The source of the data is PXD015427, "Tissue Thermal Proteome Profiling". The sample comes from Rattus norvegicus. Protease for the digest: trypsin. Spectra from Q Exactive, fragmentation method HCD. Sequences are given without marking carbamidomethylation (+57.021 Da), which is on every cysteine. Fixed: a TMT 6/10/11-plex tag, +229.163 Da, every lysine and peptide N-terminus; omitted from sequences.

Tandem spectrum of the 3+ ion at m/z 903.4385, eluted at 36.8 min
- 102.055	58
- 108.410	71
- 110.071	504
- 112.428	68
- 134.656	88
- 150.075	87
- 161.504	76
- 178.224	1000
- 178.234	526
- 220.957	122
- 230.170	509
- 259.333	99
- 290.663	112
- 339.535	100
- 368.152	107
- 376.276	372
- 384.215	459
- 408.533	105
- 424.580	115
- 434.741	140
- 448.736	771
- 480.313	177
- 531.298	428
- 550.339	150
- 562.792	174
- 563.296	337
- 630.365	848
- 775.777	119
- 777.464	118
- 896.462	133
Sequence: TEAVHEVEM[Oxidation]SVDDEDINSSK 90%
Modified residues: oxidation on M9
Chemical formula: C106[13C]8H184N26[15N]2O45S
Calculated mass: 2707.2900 Da
Mass error: +1.3 ppm
Share of listed intensity explained: 57%
Observed mass: 2707.294 Da
Marked peaks: b4 630.365; b6²⁺ 448.736; cleaved tag 230.170; immonium H 110.071; b5²⁺ 384.215; b3 531.298; y1 376.276; b8²⁺ 562.792; y3 550.339; b6 896.462; y5 777.464; immonium E 102.055